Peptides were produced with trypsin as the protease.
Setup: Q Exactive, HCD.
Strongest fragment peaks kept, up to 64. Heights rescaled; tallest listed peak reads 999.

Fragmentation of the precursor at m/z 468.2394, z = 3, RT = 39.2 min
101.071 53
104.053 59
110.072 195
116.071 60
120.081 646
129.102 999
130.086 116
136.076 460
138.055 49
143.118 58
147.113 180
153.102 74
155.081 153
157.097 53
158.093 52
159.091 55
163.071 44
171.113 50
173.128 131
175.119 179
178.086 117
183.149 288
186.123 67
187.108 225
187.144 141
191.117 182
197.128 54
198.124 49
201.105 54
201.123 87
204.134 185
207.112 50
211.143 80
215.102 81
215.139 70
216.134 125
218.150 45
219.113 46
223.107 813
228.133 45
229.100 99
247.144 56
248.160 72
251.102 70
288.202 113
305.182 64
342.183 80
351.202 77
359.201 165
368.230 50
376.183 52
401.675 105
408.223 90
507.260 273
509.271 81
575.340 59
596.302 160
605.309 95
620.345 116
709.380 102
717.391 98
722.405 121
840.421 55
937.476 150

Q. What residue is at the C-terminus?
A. It is lysine (K).

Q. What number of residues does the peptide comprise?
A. 13 residues in total.

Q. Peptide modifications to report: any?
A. No.

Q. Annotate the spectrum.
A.
m/z 104.053: imm(M)
m/z 120.081: imm(F)
m/z 129.102: y1-H2O
m/z 130.086: y1-NH3
m/z 136.076: imm(Y)
m/z 147.113: y1
m/z 186.123: y2-H2O
m/z 187.108: y2-NH3
m/z 204.134: y2
m/z 223.107: a2
m/z 251.102: b2
m/z 342.183: PML internal
m/z 351.202: y3
m/z 408.223: y4
m/z 509.271: y5
m/z 596.302: y6
m/z 709.380: y7
m/z 840.421: y8
m/z 937.476: y9

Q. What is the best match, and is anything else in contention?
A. {"SYSKPMLSTGFGK": 0.99}

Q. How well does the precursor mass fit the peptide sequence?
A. Computed m/z 468.2394, giving +0.1 ppm error.

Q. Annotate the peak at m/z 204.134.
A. m/z 204.134 is due to y2, that is, the last 2 residues (GK), charge 1+.

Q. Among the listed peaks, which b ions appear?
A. b2.

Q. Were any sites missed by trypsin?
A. None.